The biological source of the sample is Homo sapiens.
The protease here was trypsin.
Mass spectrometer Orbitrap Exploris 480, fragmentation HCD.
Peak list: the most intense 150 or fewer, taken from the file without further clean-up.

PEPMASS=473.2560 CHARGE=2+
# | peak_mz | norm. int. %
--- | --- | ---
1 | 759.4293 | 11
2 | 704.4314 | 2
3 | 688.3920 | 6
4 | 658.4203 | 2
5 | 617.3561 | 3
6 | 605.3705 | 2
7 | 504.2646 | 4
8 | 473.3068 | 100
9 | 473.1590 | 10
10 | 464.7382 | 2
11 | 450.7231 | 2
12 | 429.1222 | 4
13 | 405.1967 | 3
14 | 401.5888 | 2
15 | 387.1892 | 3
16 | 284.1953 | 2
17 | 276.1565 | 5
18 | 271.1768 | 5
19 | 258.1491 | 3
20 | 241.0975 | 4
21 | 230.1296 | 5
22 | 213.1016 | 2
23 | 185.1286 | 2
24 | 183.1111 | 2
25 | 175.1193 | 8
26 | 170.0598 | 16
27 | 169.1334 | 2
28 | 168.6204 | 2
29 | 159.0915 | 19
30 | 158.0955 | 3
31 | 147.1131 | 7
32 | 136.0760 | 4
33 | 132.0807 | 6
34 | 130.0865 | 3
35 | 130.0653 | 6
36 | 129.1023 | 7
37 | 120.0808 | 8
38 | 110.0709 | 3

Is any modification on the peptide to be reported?
The answer is no.

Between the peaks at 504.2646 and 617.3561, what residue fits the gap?
Here the gap is 113.0915, a match for leucine or isoleucine (L/I) with its residue mass of 113.0841.

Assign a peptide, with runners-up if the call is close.
WAALVEEK
Probability: 99%

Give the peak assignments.
147.11 = y1; 276.16 = y2; 405.20 = y3; 504.26 = y4; 617.36 = y5; 688.39 = y6; 759.43 = y7; 129.10 = y1-H2O; 130.09 = y1-NH3; 258.15 = y2-H2O; 387.19 = y3-H2O; 230.13 = a2; 464.74 = precursor-NH3 2+; 185.13 = int. AL; 159.09 = W immonium

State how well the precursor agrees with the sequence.
The calculated value is m/z 473.2556, and the resulting error is +0.8 ppm.

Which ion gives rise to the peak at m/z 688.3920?
The peak at m/z 688.3920 is the ion y6, which here means the last 6 residues (ALVEEK), charge 1+.

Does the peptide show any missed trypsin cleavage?
Zero missed sites.